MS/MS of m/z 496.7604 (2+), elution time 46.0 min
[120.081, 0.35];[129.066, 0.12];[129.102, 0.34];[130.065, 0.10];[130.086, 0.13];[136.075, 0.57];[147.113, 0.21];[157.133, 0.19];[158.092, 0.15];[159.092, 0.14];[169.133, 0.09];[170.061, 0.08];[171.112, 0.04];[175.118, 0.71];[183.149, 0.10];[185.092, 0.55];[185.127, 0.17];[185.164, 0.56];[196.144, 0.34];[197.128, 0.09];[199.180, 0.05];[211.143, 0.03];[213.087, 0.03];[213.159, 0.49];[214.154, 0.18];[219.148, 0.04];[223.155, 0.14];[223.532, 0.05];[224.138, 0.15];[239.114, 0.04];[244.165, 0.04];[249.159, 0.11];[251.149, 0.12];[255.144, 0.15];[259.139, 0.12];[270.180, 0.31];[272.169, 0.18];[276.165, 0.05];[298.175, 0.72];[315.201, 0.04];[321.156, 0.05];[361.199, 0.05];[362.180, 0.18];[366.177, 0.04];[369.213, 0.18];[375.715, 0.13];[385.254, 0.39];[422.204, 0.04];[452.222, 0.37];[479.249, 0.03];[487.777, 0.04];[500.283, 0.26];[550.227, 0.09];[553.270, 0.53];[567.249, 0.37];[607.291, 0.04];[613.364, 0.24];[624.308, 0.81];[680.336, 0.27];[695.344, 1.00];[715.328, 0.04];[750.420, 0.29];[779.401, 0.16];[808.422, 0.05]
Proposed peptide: (+42.01)-AALAAGGYTR
Probability correct: 0.99
Other possibilities: n/a
Calculated mass: 991.5087 Da
Bond coverage: 6 of 9
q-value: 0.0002
Protein: WD repeat-containing protein 62 (Wdr62, Q3U3T8)
Organism: Mus musculus
Precursor neutral mass: 991.506 Da
Residues the ladder does not order: A1-A2, G6-Y8
Peak identities: internal-AG 129.066; imm Y 136.075; internal-AL-CO 157.133; y1-NH3 158.092; y1 175.118; b2 185.092; internal-AL 185.127; y2-NH3 259.139; a3 270.180; y2 276.165; b3 298.175; b4 369.213; y3-NH3 422.204; y5 553.270; y6 624.308; y7 695.344; y8 808.422

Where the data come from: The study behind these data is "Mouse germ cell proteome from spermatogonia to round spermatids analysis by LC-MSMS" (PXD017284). The sample was taken from Mus musculus. Conditions of this sample: material: male germ cells; fraction: fraction 3. Protein cleavage by trypsin. Peptides were fragmented with HCD and the spectra were recorded on Q Exactive HF.